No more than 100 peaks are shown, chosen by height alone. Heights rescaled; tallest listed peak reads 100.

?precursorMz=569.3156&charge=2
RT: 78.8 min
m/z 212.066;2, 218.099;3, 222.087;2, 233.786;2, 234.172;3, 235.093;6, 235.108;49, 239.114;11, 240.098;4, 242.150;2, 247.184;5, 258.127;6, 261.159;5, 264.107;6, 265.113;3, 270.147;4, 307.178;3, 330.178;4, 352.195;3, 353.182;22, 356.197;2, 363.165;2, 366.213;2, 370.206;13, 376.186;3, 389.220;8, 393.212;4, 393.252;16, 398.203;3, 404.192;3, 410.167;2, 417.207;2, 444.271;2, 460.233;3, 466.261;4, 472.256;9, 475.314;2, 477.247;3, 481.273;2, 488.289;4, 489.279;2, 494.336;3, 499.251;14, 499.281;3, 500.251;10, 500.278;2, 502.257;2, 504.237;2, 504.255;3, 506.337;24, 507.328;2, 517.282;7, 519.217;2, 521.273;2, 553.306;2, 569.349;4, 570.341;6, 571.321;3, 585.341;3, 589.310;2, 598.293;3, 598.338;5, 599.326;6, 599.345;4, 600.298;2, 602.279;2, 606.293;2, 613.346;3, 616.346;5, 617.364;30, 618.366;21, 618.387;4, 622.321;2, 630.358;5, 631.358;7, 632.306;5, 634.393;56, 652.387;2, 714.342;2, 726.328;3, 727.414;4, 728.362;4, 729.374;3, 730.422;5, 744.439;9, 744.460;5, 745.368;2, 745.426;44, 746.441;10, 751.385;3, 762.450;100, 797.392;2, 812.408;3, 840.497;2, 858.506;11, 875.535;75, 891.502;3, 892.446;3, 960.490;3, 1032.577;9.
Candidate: DFIQQLFVK (90%)
Mods: none
Formula: C55H84N12O14
Theoretical neutral mass: 1136.6230 Da
Bond coverage: 6 of 8
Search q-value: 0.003
Peak annotations:
m/z 393.252: y3
m/z 506.337: y4
m/z 634.393: y5
m/z 762.450: y6
m/z 875.535: y7
m/z 376.186: b3
m/z 504.237: b4
m/z 632.306: b5
m/z 892.446: b7
m/z 617.364: y5-NH3
m/z 745.426: y6-NH3
m/z 858.506: y7-NH3
m/z 728.362: b6-NH3
m/z 235.108: a2
m/z 242.150: internal IQ
m/z 261.159: internal FI
m/z 370.206: internal IQQ
m/z 389.220: internal FIQ
m/z 488.289: internal QLFV
m/z 618.366: y5-NH3 isotope

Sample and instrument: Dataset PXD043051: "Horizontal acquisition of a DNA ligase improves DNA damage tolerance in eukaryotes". The analysed material came from Adineta vaga. The sample: material: whole animal soluble protein extract. Digestion enzyme: trypsin. Which instrument? timsTOF Pro.